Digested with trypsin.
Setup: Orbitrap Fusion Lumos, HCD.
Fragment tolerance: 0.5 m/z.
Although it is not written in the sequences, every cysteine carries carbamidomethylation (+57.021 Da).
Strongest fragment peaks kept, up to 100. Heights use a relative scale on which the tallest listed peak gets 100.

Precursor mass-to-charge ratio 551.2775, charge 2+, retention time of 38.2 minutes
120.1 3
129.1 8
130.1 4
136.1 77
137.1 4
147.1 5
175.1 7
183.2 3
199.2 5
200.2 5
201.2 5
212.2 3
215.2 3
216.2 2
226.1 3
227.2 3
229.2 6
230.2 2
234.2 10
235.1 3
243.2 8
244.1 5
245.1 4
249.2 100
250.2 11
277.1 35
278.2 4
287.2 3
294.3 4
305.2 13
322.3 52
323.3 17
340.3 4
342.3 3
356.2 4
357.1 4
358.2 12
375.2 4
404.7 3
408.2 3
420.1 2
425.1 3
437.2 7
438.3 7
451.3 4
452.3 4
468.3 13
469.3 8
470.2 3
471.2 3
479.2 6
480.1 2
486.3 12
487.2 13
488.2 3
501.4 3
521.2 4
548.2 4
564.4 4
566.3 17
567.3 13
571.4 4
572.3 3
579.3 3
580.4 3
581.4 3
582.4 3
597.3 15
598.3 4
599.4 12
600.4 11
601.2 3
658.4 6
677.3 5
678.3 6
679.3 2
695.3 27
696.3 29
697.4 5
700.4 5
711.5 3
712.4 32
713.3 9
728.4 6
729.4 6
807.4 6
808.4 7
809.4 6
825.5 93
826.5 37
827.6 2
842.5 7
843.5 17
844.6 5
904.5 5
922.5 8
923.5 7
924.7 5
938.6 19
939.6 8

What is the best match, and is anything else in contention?
1) YLLDEYASK: 0.99

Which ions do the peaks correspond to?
{"y1": 147.1, "y2": 234.2, "y3": 305.2, "y4": 468.3, "y5": 597.3, "y6": 712.4, "y7": 825.5, "y8": 938.6, "b2": 277.1, "y1-H2O": 129.1, "y5-H2O": 579.3, "y6-NH3": 695.3, "y7-H2O": 807.4, "y7-NH3": 808.4, "b4-H2O": 487.2, "a2": 249.2, "b4-H2O isotope": 488.2, "y5 isotope": 598.3, "y6 isotope": 713.3, "y7 isotope": 826.5, "y8 isotope": 939.6}

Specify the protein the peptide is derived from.
Myomesin-2 (MYOM2, P54296), residues 27 to 35.

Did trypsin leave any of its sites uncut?
None were missed.

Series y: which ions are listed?
y1, y2, y3, y4, y5, y6, y7 and y8.